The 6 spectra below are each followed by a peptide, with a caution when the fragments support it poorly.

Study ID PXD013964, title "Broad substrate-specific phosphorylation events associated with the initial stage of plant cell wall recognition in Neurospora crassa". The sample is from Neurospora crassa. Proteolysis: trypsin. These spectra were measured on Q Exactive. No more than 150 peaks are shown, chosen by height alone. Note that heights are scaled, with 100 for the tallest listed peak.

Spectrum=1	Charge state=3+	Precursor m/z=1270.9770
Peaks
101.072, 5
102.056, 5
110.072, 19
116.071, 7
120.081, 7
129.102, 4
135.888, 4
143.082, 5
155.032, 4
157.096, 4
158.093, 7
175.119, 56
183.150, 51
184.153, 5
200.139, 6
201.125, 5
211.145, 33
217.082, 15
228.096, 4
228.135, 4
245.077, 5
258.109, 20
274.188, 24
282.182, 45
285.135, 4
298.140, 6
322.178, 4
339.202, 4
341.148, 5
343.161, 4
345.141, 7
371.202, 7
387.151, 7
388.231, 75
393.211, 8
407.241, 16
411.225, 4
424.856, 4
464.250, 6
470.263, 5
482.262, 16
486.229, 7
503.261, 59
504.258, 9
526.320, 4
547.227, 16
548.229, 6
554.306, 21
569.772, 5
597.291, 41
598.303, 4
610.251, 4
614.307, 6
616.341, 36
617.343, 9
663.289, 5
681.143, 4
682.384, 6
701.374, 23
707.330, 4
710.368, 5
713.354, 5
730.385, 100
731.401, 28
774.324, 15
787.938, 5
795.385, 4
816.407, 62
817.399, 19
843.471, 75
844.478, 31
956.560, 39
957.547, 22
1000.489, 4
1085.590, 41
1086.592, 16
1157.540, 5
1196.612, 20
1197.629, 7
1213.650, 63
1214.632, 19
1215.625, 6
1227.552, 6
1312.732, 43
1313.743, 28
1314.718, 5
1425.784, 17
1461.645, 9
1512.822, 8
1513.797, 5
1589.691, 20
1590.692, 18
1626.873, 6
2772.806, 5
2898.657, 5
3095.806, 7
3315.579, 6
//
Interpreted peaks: 175.119: y1 +R | 274.188: y2 +V | 388.231: y3 +N | 503.261: y4 +D | 616.341: y5 +L | 730.385: y6 +N | 843.471: y7 +L | 956.560: y8 +I | 1085.590: y9 +E | 1213.650: y10 +Q | 1312.732: y11 +V | 1425.784: y12 +L | 1512.822: y13 +S | 157.096: b2 +GV | 407.241: b4 +IH | 554.306: b5 +F | 701.374: b6 +F | 816.407: b7 +D | 1000.489: b9 +PS | 1461.645: b14 | 158.093: y1-NH3 | 371.202: y3-NH3 | 486.229: y4-NH3 | 713.354: y6-NH3 | 470.263: y8-NH3++ | 1196.612: y10-NH3 | 129.102: a2 | 143.082: int. AA | 183.150: int. PI-CO | 200.139: int. VQ-CO | 201.125: int. LS | 211.145: int. PI | 217.082: int. SE | 228.135: int. VQ | 245.077: int. ED | 258.109: int. EQ | 282.182: int. PIA | 285.135: int. HF | 339.202: int. QPI | 343.161: int. NLD | 345.141: int. SEQ | 387.151: int. DPSS | 482.262: int. PIAAE | 547.227: int. HFFD | 597.291: int. PIAAED | 101.072: imm Q | 102.056: imm E | 110.072: imm H | 120.081: imm F | 184.153: int. PI-CO isotope | 548.229: int. HFFD isotope | 617.343: y5 isotope | 844.478: y7 isotope | 1086.592: y9 isotope | 1313.743: y11 isotope
Peptide candidates:
* GVIHFFDPSSSASEQPIAAEDLSLVQEILNLDNVR [0.99]
Modifications: none
Observed mass: 3809.909 Da

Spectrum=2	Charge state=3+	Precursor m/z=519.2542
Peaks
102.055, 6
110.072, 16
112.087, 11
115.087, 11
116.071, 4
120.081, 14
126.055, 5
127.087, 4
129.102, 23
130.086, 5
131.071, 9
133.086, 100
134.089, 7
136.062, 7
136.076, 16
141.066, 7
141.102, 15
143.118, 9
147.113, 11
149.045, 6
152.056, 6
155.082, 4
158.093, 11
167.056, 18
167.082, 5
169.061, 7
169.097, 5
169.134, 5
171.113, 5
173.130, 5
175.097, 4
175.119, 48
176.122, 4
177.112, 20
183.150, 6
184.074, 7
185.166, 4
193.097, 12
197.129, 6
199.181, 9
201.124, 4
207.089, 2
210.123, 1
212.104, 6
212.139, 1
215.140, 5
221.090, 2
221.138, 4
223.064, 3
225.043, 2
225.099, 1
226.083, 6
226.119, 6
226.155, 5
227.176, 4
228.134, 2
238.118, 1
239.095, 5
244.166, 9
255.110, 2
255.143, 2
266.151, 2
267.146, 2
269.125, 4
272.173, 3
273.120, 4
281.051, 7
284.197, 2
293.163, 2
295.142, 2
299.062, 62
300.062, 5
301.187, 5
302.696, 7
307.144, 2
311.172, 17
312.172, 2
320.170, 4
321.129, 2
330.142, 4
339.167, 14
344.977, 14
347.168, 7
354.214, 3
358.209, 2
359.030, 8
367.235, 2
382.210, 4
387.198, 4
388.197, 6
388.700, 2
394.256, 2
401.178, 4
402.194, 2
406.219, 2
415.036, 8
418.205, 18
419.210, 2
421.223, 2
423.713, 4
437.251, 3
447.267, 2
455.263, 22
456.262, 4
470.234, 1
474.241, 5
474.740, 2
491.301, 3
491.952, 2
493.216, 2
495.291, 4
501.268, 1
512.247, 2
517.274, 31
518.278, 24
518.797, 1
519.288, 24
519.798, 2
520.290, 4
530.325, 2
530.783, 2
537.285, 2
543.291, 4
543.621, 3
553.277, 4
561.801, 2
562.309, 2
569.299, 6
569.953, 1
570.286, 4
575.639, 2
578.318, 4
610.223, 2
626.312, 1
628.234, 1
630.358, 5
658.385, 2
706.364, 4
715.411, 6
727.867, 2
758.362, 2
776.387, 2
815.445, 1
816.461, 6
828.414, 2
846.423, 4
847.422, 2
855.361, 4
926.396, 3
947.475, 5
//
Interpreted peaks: 175.119: y1 +R | 347.168: y3 +GD | 418.205: y4 +A | 517.274: y5 +V | 630.358: y6 +I | 815.445: y8 +NA | 628.234: b6 | 855.361: b8 +LN | 926.396: b9 +A | 158.093: y1-NH3 | 273.120: y2-NH3 | 330.142: y3-NH3 | 401.178: y4-NH3 | 610.223: b6-H2O | 828.414: b9-H3PO4 | 112.087: imm R-NH3 | 176.122: y1 isotope | 419.210: y4 isotope
Peptide candidates:
* KSSASS(+79.97)LNAIVAGDR [0.30]
* KSSAS(+79.97)SLNAIVAGDR [0.25]
* KS(+79.97)SASSLNAIVAGDR [0.20]
* KSS(+79.97)ASSLNAIVAGDR [0.15]
Observed mass: 1554.741 Da

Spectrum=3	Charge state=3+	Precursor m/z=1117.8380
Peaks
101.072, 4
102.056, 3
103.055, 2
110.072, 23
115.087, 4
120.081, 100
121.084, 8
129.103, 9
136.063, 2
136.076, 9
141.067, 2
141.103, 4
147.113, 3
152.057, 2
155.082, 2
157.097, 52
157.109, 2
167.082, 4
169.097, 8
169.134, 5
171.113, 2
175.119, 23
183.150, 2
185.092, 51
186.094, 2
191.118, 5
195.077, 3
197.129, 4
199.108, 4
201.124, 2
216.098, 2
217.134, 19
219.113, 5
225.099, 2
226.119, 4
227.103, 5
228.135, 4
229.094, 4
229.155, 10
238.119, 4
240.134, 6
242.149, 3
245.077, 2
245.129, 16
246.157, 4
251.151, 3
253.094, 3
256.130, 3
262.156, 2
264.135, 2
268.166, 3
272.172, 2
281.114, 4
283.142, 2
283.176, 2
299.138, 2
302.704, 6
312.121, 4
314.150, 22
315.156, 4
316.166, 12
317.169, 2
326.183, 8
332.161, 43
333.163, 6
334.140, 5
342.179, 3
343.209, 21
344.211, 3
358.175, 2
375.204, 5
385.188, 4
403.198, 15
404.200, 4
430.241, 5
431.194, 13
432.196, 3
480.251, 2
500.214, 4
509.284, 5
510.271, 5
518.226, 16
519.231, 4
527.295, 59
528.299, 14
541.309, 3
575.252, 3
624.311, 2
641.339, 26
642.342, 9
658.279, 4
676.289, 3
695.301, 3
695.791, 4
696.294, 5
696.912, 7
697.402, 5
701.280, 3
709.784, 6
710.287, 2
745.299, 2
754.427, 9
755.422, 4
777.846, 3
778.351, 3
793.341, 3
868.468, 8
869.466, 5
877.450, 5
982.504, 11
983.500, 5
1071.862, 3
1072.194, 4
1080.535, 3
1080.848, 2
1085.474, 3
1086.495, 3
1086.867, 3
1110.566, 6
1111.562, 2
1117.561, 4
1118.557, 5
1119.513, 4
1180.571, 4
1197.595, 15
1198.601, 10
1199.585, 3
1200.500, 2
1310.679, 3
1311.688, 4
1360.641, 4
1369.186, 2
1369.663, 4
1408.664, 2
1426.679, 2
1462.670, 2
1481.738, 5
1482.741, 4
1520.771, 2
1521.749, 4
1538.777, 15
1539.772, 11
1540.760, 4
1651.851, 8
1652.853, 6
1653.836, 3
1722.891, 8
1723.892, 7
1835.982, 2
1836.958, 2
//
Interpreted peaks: 175.119: y1 +R | 246.157: y2 +A | 343.209: y3 +P | 430.241: y4 +S | 527.295: y5 +P | 641.339: y6 +N | 754.427: y7 +L | 868.468: y8 +N | 982.504: y9 +N | 1110.566: y10 +Q | 1197.595: y11 +S | 1310.679: y12 +L | 1481.738: y14 +GN | 1538.777: y15 +G | 1651.851: y16 +L | 1722.891: y17 +A | 1835.982: y18 +L | 185.092: b2 +SP | 332.161: b3 +F | 403.198: b4 +A | 518.226: b5 +D | 575.252: b6 +G | 676.289: b7 +T | 157.109: y1-H2O | 326.183: y3-NH3 | 509.284: y5-H2O | 510.271: y5-NH3 | 624.311: y6-NH3 | 1180.571: y11-NH3 | 1520.771: y15-H2O | 1521.749: y15-NH3 | 167.082: b2-H2O | 314.150: b3-H2O | 385.188: b4-H2O | 500.214: b5-H2O | 658.279: b7-H2O | 709.784: b14-H3PO4++ | 157.097: a2 | 375.204: a4 | 141.103: int. PA-CO | 169.097: int. PA | 171.113: int. LG | 191.118: int. FA-CO | 201.124: int. LS | 216.098: int. SQ | 217.134: int. PF-CO | 219.113: int. FA | 225.099: int. DH-CO | 228.135: int. NL | 229.094: int. NN | 238.119: int. SPA-H2O | 242.149: int. ALG | 245.129: int. PF | 251.151: int. HL | 253.094: int. DH | 256.130: int. SPA | 299.138: int. NPS | 316.166: int. PFA | 334.140: int. FAD | 342.179: int. NNL | 431.194: int. PFAD | 101.072: imm Q | 110.072: imm H | 120.081: imm F | 136.076: imm Y | 121.084: imm F isotope | 186.094: b2 isotope | 315.156: b3-H2O isotope | 317.169: int. PFA isotope | 333.163: b3 isotope | 344.211: y3 isotope | 404.200: b4 isotope | 432.196: int. PFAD isotope | 519.231: b5 isotope | 528.299: y5 isotope | 642.342: y6 isotope | 710.287: b14-H3PO4++ isotope | 869.466: y8 isotope | 983.500: y9 isotope | 1111.562: y10 isotope | 1198.601: y11 isotope | 1311.688: y12 isotope | 1482.741: y14 isotope | 1539.772: y15 isotope | 1652.853: y16 isotope | 1723.892: y17 isotope
Peptide candidates:
* SPFADGTSNGS(+79.97)YDHLALGGNLSQNNLNPSPAR [0.45]
* SPFADGTS(+79.97)NGSYDHLALGGNLSQNNLNPSPAR [0.45]
Observed mass: 3350.492 Da

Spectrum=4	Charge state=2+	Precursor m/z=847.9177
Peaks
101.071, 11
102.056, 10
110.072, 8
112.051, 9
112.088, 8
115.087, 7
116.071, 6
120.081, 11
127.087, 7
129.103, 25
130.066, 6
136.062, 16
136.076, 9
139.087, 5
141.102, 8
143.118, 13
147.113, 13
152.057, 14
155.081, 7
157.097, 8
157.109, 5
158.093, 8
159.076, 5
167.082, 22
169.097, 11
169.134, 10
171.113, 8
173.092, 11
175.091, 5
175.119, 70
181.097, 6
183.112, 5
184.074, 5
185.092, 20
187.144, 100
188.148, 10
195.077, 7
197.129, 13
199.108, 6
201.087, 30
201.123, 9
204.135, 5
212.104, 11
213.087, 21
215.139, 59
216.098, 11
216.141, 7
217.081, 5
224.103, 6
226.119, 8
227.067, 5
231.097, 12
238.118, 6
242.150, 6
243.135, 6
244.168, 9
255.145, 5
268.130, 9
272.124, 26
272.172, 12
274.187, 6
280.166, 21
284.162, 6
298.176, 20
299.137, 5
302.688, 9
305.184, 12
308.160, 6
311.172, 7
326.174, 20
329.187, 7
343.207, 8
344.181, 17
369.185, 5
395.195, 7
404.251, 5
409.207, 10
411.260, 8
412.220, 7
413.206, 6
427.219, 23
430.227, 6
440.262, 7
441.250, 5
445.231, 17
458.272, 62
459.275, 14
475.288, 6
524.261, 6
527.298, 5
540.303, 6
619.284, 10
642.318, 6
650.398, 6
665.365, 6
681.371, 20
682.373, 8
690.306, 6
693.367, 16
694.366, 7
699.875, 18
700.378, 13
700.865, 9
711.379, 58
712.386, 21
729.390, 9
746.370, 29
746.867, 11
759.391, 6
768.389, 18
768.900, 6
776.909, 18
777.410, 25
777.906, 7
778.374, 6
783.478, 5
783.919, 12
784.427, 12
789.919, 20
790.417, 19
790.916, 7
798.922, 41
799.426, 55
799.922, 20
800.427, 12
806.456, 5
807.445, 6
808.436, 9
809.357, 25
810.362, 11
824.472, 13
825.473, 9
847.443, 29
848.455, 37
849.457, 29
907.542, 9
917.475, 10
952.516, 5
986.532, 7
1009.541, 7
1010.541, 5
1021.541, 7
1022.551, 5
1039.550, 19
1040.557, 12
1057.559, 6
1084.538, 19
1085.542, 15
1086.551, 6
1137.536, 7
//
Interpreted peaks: 175.119: y1 +R | 274.187: y2 +V | 458.272: y4 +PS | 809.357: y7 +PSS(+79.97) | 1137.536: y10 +SQL | 215.139: b2 +TI | 344.181: b3 +E | 445.231: b4 +T | 157.109: y1-H2O | 158.093: y1-NH3 | 343.207: y3-H2O | 440.262: y4-H2O | 441.250: y4-NH3 | 527.298: y5-H3PO4 | 711.379: y7-H3PO4 | 824.472: y8-H3PO4 | 952.516: y9-H3PO4 | 1039.550: y10-H3PO4 | 197.129: b2-H2O | 326.174: b3-H2O | 427.219: b4-H2O | 540.303: b5-H2O | 187.144: a2 | 280.166: int. LPS-H2O | 284.162: int. PSV | 298.176: int. LPS | 430.227: int. TLSQ | 101.071: imm Q | 102.056: imm E | 112.088: imm R-NH3 | 188.148: a2 isotope | 216.141: b2 isotope | 459.275: y4 isotope | 712.386: y7-H3PO4 isotope | 810.362: y7 isotope | 825.473: y8-H3PO4 isotope | 1040.557: y10-H3PO4 isotope
Peptide candidates:
* TIETLSQLPSS(+79.97)PSVR [0.80]
* TIETLSQLPS(+79.97)SPSVR [0.15]
Observed mass: 1693.821 Da

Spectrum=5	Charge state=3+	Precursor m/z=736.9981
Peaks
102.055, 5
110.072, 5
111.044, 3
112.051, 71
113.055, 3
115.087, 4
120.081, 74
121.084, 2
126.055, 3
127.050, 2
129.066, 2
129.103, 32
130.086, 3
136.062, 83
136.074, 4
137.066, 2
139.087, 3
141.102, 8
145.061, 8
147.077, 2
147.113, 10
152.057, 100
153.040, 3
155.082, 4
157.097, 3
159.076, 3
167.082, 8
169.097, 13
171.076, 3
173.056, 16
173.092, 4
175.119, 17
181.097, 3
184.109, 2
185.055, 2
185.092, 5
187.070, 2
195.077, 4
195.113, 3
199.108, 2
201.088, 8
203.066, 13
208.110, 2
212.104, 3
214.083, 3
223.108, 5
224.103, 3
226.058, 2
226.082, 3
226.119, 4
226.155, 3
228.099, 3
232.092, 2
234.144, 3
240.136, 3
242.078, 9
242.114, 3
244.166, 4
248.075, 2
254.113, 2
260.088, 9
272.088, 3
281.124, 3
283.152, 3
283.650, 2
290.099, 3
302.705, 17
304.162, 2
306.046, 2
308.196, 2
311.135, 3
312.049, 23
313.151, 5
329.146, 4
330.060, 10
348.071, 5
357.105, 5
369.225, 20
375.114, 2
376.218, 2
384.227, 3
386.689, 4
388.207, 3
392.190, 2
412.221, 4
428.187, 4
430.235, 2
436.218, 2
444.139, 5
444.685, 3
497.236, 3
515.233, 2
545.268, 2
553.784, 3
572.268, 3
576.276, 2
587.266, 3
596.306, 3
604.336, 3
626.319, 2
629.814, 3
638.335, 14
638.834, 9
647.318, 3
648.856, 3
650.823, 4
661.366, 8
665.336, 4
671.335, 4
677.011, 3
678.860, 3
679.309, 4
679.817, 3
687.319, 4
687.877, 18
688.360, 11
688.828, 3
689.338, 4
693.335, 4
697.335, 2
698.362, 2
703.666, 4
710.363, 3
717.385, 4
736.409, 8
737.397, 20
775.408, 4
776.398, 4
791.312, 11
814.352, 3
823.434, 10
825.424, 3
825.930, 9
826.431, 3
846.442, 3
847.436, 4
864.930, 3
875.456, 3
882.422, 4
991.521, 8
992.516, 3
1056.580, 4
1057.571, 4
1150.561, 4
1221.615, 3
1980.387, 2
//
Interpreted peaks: 147.113: y1 +K | 604.336: y5 | 661.366: y6 +G | 775.408: y7 +N | 388.207: y7++ | 846.442: y8 +A | 1056.580: y10 +PI | 173.056: b2 +DG | 260.088: b3 +S | 375.114: b4 +D | 129.103: y1-H2O | 130.086: y1-NH3 | 242.078: b3-H2O | 357.105: b4-H2O | 444.139: b5-H2O | 145.061: a2 | 232.092: a3
Peptide candidates:
* DGSDSPSGSVS(+79.97)PPIANGTNNKK [0.70]
* DGSDS(+79.97)PSGSVSPPIANGTNNKK [0.10]
* DGSDSPSGS(+79.97)VSPPIANGTNNKK [0.05]
Observed mass: 2207.972 Da

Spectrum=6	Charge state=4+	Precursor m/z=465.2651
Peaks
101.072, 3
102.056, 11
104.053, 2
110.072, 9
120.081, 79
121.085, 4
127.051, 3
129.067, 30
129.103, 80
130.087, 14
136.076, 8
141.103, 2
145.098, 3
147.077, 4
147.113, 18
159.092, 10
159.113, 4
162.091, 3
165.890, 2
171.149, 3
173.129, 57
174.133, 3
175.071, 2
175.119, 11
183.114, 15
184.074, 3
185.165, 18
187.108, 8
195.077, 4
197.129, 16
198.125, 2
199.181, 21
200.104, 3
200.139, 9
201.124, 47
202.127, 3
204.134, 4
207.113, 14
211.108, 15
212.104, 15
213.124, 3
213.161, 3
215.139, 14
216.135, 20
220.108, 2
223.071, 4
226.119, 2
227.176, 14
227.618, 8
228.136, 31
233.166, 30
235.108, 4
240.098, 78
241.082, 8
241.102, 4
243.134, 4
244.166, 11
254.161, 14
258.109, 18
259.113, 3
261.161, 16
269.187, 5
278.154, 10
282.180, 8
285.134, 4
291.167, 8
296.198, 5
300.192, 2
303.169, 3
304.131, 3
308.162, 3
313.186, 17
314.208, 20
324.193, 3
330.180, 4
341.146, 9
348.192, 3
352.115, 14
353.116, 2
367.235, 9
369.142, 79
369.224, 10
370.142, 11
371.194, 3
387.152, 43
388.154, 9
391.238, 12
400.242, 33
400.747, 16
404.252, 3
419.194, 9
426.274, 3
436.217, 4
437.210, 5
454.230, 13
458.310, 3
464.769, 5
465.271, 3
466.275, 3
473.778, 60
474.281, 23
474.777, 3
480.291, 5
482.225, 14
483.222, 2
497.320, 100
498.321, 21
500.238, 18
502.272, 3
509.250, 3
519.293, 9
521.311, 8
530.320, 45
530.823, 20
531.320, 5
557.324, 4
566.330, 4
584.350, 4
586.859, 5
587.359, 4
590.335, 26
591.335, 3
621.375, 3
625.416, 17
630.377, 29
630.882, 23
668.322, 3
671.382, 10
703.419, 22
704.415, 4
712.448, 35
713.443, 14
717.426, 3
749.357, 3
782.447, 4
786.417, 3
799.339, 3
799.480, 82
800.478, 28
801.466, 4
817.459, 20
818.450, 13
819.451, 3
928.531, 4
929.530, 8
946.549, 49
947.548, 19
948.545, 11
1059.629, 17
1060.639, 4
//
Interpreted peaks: 147.113: y1 +K | 244.166: y2 +P | 497.320: y4 +PR | 625.416: y5 +K | 712.448: y6 +S | 799.480: y7 +S | 400.242: y7++ | 946.549: y8 +F | 473.778: y8++ | 1059.629: y9 +L | 530.320: y9++ | 586.859: y10++ +L | 630.377: y11++ +S | 258.109: b2 +EQ | 387.152: b3 +E | 500.238: b4 +I | 129.103: y1-H2O | 130.087: y1-NH3 | 480.291: y4-NH3 | 782.447: y7-NH3 | 391.238: y7-H2O++ | 928.531: y8-H2O | 929.530: y8-NH3 | 521.311: y9-H2O++ | 621.375: y11-H2O++ | 240.098: b2-H2O | 241.082: b2-NH3 | 369.142: b3-H2O | 482.225: b4-H2O | 668.322: b6-H2O | 102.056: a1 | 147.077: int. SS-CO | 159.113: int. VS-CO | 173.129: int. SL-CO | 175.071: int. SS | 183.114: int. SL-H2O | 185.165: int. IV-CO | 187.108: int. VS | 198.125: int. SK-H2O | 199.181: int. LL-CO | 201.124: int. SL | 207.113: int. FS-CO | 213.161: int. IV | 215.139: int. EI-CO | 216.135: int. SK | 227.176: int. LL | 233.166: int. LF-CO | 235.108: int. FS | 243.134: int. EI | 254.161: int. PR | 261.161: int. LF | 282.180: int. IVS-H2O | 296.198: int. SLL-H2O | 300.192: int. IVS | 303.169: int. SSK | 313.186: int. SKP | 314.208: int. SLL | 330.180: int. LFS-H2O | 348.192: int. LFS | 371.194: int. QEI | 101.072: imm Q | 120.081: imm F | 121.085: imm F isotope | 174.133: int. SL-CO isotope | 202.127: int. SL isotope | 241.102: b2-H2O isotope | 259.113: b2 isotope | 370.142: b3-H2O isotope | 388.154: b3 isotope | 400.747: y7++ isotope | 474.281: y8++ isotope | 498.321: y4 isotope | 530.823: y9++ isotope | 531.320: y9++ 2nd isotope | 587.359: y10++ isotope | 630.882: y11++ isotope | 800.478: y7 isotope | 947.548: y8 isotope | 948.545: y8 2nd isotope | 1060.639: y9 isotope
Peptide candidates:
* EQEIVSLLFSSKPRPK [0.99]
Modifications: none
Observed mass: 1857.031 Da